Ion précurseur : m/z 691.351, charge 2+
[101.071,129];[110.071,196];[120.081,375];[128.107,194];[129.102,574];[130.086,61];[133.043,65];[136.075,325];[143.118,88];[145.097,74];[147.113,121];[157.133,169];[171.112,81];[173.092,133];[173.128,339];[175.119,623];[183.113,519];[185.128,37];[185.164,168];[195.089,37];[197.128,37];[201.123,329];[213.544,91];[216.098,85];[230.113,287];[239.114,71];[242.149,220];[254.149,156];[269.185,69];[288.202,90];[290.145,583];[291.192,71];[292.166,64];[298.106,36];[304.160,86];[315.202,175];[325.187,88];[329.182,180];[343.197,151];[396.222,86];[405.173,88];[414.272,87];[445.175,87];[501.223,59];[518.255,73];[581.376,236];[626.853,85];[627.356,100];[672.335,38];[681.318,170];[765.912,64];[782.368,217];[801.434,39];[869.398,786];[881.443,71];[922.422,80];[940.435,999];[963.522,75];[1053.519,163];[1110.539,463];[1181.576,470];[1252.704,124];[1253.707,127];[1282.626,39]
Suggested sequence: VTAGLASTYLDDR
Probability: 99%
Modifications: none
Formula: C59H96N16O22
Monoisotopic mass: 1380.6885 Da
Matched intensity: 65%
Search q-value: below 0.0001
Species: Dreissena polymorpha
Precursor neutral mass: 1380.687 Da
Fragment annotation:
y1: 175.119
y2: 290.145
y3: 405.173
y4: 518.255
y5: 681.318
y6: 782.368
y7: 869.398
y8: 940.435
y9: 1053.519
y10: 1110.539
y11: 1181.576
y12: 1282.626
b2: 201.123
b4: 329.182
y8-H2O: 922.422
b2-H2O: 183.113
b3-H2O: 254.149
a2: 173.128
int GL-CO: 143.118
int TA-CO: 145.097
int LA-CO: 157.133
int GL: 171.112
int TA: 173.092
int LA: 185.128
int TAG: 230.113
int AGL: 242.149
int TAGL: 343.197
immonium Y: 136.075

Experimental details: Sampled organism(s): Dreissena polymorpha. The proteins had been digested by trypsin. The spectra were recorded on Q Exactive.